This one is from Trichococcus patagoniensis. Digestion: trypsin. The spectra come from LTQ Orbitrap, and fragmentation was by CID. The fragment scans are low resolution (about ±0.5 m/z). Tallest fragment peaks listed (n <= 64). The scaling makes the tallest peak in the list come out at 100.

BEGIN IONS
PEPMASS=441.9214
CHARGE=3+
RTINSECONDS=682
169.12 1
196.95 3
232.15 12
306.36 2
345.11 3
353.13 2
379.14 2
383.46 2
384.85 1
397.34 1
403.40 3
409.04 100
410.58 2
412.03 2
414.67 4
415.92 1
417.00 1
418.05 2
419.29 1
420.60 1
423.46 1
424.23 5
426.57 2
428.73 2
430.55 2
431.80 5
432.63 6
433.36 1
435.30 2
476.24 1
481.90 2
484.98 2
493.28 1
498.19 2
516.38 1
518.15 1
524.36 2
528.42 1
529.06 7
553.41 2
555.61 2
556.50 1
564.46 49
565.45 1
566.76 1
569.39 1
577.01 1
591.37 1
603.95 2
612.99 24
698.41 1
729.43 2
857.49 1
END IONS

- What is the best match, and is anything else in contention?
  VPAAQKGNNVGIR
Probability: 99%
Competing matches: n/a

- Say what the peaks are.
  409.04 -> y(12)^3+ | 564.46 -> y(11)^2+ | 612.99 -> y(12)^2+ | 529.06 -> y(10)^2+ | 431.80 -> b(9)-18^2+ | 345.11 -> y(3) | 196.95 -> b(2)

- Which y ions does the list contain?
  y3, y10, y11 and y12.

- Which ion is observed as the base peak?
  Identity of m/z 409.04: y(12)^3+ - the last 12 residues (PAAQKGNNVGIR), charge 3+.

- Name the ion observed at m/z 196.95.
  The peak at m/z 196.95 belongs to b(2), i.e. the first 2 residues (VP), charge 1+.

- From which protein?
  Transcriptional regulatory protein LevR (C8U37_10880, A0A2T5IL34), residues 112 to 124.